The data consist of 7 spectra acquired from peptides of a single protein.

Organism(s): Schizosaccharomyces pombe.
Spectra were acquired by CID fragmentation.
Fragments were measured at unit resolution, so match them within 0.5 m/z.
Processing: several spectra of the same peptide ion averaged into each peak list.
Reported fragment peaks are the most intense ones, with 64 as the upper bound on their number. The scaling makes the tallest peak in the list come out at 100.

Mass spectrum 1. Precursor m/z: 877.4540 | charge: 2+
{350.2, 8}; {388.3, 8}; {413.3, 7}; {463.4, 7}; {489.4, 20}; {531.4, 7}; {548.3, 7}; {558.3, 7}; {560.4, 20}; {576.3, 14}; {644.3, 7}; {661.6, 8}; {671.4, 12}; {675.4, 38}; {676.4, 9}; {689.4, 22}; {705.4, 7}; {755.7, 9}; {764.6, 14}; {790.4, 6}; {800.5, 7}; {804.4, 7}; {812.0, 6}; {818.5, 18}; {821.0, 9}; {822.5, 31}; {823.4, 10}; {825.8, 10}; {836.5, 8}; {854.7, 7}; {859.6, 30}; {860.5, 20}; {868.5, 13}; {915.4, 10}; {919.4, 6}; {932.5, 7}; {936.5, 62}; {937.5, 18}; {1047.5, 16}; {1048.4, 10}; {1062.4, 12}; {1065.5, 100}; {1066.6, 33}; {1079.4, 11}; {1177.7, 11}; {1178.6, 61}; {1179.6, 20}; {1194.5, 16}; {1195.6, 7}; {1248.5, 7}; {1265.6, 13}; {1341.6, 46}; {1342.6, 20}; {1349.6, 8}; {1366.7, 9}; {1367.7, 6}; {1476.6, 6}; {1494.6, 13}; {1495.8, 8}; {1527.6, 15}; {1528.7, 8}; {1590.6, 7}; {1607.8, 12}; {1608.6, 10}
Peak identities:
388.3	y3
489.4	y4
560.4	y5
675.4	y6
822.5	y7
936.5	y8
1065.5	y9
1178.6	y10
1341.6	y11
1527.6	y13
764.6	y13^2
821.0	y14^2
413.3	b4
576.3	b5
689.4	b6
818.5	b7
932.5	b8
1079.4	b9
1194.5	b10
1265.6	b11
1366.7	b12
1494.6	b13
1607.8	b14
804.4	y7-H2O
919.4	y8-NH3
1047.5	y9-H2O
812.0	y14-H2O^2
558.3	b5-H2O
671.4	b6-H2O
800.5	b7-H2O
915.4	b8-NH3
1248.5	b11-NH3
1349.6	b12-NH3
1476.6	b13-H2O
548.3	a5
790.4	a7
868.5	prec-H2O^2
676.4	y6 isotope
823.4	y7 isotope
937.5	y8 isotope
1048.4	y9-H2O isotope
1066.6	y9 isotope
1179.6	y10 isotope
1195.6	b10 isotope
1342.6	y11 isotope
1367.7	b12 isotope
1528.7	y13 isotope
Interpretation: LLGEYIENFDATQLK (prob. 99%)

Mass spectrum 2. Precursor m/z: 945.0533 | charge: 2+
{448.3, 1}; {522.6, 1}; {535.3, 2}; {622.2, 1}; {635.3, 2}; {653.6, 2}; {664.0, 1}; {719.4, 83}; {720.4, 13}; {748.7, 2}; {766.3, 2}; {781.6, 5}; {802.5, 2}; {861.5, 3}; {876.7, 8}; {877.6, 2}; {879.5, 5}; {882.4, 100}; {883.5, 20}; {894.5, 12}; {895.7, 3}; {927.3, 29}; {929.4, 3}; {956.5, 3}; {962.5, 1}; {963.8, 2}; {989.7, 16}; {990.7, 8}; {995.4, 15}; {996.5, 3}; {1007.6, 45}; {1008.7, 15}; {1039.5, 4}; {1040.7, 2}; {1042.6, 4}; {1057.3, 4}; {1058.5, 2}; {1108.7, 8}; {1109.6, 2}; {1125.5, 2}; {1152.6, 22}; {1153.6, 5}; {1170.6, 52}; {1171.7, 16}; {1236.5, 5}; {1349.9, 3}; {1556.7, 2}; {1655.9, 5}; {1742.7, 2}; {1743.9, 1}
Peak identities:
448.3	y4
535.3	y5
622.2	y6
719.4	y7
882.4	y8
995.4	y9
1108.7	y10
1236.5	y11
1349.9	y12
653.6	b6
781.6	b7
894.5	b8
1007.6	b9
1170.6	b10
1556.7	b14
1655.9	b15
1742.7	b16
879.5	y16-H2O^2
876.7	b8-H2O
989.7	b9-H2O
1152.6	b10-H2O
720.4	y7 isotope
883.5	y8 isotope
990.7	b9-H2O isotope
996.5	y9 isotope
1008.7	b9 isotope
1109.6	y10 isotope
1171.7	b10 isotope
Interpretation: LVLTLLQLLYPSSDVSK (prob. 99%)

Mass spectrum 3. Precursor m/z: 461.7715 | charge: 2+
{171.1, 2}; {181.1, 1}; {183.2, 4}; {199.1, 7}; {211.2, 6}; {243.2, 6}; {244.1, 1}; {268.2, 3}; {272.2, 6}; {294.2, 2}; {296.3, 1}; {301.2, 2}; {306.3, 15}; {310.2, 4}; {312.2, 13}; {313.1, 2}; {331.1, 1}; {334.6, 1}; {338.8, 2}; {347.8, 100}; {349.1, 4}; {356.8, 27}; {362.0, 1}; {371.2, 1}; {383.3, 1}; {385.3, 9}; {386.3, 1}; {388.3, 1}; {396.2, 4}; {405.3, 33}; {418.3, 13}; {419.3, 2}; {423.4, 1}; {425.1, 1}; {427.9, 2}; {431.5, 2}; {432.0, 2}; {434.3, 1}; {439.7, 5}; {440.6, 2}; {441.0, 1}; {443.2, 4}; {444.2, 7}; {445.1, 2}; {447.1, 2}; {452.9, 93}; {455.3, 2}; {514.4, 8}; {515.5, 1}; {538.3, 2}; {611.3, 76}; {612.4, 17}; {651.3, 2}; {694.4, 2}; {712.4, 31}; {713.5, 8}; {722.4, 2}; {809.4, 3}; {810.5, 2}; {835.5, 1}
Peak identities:
272.2	y2
385.3	y3
514.4	y4
611.3	y5
306.3	y5^2
712.4	y6
356.8	y6^2
809.4	y7
405.3	y7^2
211.2	b2
312.2	b3
347.8	y6-H2O^2
396.2	y7-H2O^2
183.2	a2
452.9	prec-H2O^2
386.3	y3 isotope
515.5	y4 isotope
612.4	y5 isotope
713.5	y6 isotope
810.5	y7 isotope
Interpretation: LPTPEIPR (prob. 99%)

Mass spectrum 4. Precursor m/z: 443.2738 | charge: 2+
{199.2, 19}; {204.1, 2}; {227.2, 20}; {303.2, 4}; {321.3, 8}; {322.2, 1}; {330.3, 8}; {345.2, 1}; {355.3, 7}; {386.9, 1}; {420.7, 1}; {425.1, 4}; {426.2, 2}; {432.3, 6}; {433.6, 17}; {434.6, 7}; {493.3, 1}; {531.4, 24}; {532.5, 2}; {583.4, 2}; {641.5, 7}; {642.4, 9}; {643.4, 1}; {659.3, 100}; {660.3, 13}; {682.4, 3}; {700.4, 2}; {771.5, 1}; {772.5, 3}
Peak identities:
204.1	y2
303.2	y3
432.3	y4
531.4	y5
659.3	y6
330.3	y6^2
772.5	y7
227.2	b2
355.3	b3
583.4	b5
682.4	b6
641.5	y6-H2O
642.4	y6-NH3
321.3	y6-H2O^2
199.2	a2
532.5	y5 isotope
643.4	y6-NH3 isotope
660.3	y6 isotope
Interpretation: LLQVEVGK (prob. 99%)

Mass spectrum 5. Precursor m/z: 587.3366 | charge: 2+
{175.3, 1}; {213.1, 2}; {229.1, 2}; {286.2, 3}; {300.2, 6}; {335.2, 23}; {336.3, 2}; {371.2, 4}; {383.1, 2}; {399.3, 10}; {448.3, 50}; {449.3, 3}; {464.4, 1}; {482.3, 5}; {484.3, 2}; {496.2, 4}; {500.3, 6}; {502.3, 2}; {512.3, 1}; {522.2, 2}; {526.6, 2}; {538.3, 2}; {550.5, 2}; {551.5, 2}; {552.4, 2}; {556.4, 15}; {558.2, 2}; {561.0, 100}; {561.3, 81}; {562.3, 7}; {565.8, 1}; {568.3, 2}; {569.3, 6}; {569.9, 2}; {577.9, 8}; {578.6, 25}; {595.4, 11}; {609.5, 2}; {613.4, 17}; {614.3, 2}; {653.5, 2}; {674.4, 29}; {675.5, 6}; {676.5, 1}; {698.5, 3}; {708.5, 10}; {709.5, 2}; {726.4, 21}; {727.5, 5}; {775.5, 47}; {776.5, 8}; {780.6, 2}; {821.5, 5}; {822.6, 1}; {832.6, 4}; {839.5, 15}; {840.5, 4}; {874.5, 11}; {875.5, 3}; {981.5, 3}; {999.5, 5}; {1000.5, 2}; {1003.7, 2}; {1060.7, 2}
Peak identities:
335.2	y2
448.3	y3
561.3	y4
674.4	y5
775.5	y6
874.5	y7
1003.7	y8
300.2	b3
399.3	b4
500.3	b5
613.4	b6
726.4	b7
839.5	b8
999.5	b9
482.3	b5-H2O
595.4	b6-H2O
708.5	b7-H2O
821.5	b8-H2O
981.5	b9-H2O
371.2	a4
698.5	a7
578.6	prec-H2O^2
449.3	y3 isotope
562.3	y4 isotope
614.3	b6 isotope
675.5	y5 isotope
709.5	b7-H2O isotope
727.5	b7 isotope
776.5	y6 isotope
822.6	b8-H2O isotope
840.5	b8 isotope
875.5	y7 isotope
1000.5	b9 isotope
Interpretation: LGEVTLILC(cam)R (prob. 99%)

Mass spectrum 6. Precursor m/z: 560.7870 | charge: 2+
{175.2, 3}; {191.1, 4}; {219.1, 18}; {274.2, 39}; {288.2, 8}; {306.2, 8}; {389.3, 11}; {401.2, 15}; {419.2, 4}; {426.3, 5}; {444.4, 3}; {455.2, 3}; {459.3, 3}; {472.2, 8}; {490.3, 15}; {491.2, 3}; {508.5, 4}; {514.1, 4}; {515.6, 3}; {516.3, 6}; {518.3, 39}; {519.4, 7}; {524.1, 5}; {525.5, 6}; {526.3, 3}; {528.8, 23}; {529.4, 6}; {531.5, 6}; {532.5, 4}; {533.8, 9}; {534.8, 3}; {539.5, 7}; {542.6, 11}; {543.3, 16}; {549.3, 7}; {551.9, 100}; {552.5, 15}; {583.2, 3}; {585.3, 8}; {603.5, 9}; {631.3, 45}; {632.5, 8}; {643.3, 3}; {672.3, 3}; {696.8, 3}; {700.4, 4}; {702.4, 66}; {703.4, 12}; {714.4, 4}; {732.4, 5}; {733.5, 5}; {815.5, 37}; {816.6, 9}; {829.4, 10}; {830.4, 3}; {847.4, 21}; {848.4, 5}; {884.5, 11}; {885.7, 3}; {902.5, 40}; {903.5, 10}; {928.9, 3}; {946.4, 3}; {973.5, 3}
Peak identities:
175.2	y1
274.2	y2
389.3	y3
518.3	y4
631.3	y5
702.4	y6
815.5	y7
902.5	y8
973.5	y9
219.1	b2
306.2	b3
419.2	b4
490.3	b5
732.4	b7
847.4	b8
946.4	b9
884.5	y8-H2O
288.2	b3-H2O
401.2	b4-H2O
472.2	b5-H2O
585.3	b6-H2O
714.4	b7-H2O
829.4	b8-H2O
191.1	a2
551.9	prec-H2O^2
491.2	b5 isotope
519.4	y4 isotope
703.4	y6 isotope
816.6	y7 isotope
830.4	b8-H2O isotope
848.4	b8 isotope
903.5	y8 isotope
Interpretation: M(ox)ASLAIEDVR (prob. 99%)

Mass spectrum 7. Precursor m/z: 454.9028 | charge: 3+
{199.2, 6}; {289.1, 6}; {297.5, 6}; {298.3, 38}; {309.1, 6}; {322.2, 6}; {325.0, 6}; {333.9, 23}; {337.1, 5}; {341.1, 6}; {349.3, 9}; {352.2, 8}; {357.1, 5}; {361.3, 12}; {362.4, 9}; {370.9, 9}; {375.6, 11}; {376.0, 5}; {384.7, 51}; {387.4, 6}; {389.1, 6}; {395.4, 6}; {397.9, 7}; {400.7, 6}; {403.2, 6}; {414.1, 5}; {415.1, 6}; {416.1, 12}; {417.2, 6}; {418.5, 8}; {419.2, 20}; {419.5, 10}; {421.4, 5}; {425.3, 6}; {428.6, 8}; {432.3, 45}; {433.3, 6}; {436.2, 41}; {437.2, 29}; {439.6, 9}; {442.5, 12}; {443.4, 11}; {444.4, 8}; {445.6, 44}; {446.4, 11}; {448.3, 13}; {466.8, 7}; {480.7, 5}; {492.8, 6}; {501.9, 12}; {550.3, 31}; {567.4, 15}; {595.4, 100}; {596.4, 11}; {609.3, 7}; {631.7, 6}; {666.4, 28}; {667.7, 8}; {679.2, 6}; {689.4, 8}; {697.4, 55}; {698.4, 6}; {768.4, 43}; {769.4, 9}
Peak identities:
361.3	y3
432.3	y4
595.4	y5
298.3	y5^2
666.4	y6
333.9	y6^2
421.4	b3
550.3	b4
697.4	b5
349.3	b5^2
768.4	b6
384.7	b6^2
501.9	b8^2
403.2	b3-H2O
433.3	y4 isotope
596.4	y5 isotope
698.4	b5 isotope
769.4	b6 isotope
Interpretation: KYEEFAYATLK (prob. 99%)

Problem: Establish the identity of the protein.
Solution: Intermembrane lipid transfer protein vps1302 (vps1302, O42926).